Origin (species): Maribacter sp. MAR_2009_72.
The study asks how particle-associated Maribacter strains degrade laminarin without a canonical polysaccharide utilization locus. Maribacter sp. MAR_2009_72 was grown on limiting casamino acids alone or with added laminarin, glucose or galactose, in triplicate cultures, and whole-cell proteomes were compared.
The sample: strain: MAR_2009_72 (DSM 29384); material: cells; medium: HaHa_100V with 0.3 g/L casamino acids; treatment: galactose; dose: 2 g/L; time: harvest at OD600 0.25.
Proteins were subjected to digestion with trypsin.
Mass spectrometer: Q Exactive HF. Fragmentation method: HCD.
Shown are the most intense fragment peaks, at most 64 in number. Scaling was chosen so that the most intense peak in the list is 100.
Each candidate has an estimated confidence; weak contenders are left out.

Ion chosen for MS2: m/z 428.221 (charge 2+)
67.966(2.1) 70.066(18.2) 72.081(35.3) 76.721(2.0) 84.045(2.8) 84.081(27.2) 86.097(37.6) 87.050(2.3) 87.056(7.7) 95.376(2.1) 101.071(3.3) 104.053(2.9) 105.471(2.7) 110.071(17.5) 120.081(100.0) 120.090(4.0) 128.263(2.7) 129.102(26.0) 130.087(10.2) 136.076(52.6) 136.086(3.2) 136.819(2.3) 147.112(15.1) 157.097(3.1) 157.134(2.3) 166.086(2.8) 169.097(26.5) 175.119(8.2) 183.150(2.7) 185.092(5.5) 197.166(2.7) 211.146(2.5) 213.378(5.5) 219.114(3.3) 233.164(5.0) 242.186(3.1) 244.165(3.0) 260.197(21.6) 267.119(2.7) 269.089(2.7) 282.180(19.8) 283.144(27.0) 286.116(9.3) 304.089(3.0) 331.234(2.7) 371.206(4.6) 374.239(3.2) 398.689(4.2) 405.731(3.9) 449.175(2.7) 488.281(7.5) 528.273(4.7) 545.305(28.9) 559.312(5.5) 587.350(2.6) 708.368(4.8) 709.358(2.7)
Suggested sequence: FYGNNIK, 0.99
Chemical formula: C40H58N10O11
Bonds covered: 6 of 6
Observed mass: 854.427 Da
Order taken from the database: none
Assigned peaks: imm. F 120.081, imm. Y 136.076, imm. L/I 86.097, y(5) 545.305, imm. K-17 84.081, a(2) 283.144, y(1)-18 129.102, y(2) 260.197, y(1) 147.112, y(1)-17 130.087, int GNN 286.116, imm. N 87.056, y(4) 488.281, y(6) 708.368, y(5)-17 528.273, y(3) 374.239, y(2)-18 242.186, int YGNN 449.175